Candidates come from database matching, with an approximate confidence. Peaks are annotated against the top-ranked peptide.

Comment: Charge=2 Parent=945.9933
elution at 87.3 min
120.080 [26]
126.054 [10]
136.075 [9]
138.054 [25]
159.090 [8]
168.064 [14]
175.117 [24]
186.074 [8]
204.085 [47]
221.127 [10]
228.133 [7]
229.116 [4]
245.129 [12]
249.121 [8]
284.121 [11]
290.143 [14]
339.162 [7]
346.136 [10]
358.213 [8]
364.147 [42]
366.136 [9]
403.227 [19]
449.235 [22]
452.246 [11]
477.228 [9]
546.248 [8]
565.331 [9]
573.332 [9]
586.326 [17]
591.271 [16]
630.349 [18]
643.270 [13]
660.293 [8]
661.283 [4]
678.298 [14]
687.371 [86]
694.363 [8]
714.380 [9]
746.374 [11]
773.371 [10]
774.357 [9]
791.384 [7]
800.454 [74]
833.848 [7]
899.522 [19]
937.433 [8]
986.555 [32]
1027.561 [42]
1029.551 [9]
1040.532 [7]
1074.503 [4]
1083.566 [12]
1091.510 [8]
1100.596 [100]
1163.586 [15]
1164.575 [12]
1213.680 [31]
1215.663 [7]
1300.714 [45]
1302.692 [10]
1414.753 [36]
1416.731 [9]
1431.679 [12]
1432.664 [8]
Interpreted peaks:
175.117: y1 +R
290.143: y2 +D
403.227: y3 +L
573.332: y5 +GI
630.349: y6 +G
687.371: y7 +G
800.454: y8 +L
899.522: y9 +V
986.555: y10 +S
1100.596: y11 +N
1213.680: y12 +I
1300.714: y13 +S
1414.753: y14 +N
249.121: b2 +FT
364.147: b3 +D
477.228: b4 +L
591.271: b5 +N
678.298: b6 +S
791.384: b7 +I
1083.566: y11-NH3
346.136: b3-H2O
660.293: b6-H2O
661.283: b6-NH3
773.371: b7-H2O
774.357: b7-NH3
1074.503: b10-NH3
221.127: a2
449.235: a4
228.133: internal LN
229.116: internal DL
120.080: imm(F)
What it could be: {"FTDLNSINSVLGGGILDR": "confident, 99%"}
Elemental formula: C82H135N23O28
Calculated mass: 1889.9847 Da
Error: -6.7 ppm
Share of listed intensity explained: 64%
Source protein: Prominin-1 (PROM1, O43490)
Taxon: Homo sapiens
Observed mass: 1889.972 Da
Order not fixed by the main ion series: F1-T2, G14-I15

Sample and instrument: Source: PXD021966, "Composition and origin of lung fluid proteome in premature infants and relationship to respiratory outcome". The analysed material came from Homo sapiens. Sample details: material: tracheal aspirate; clinical group: intubated premature infant with lung injury. The digesting enzyme was trypsin. Setup: Q Exactive, HCD.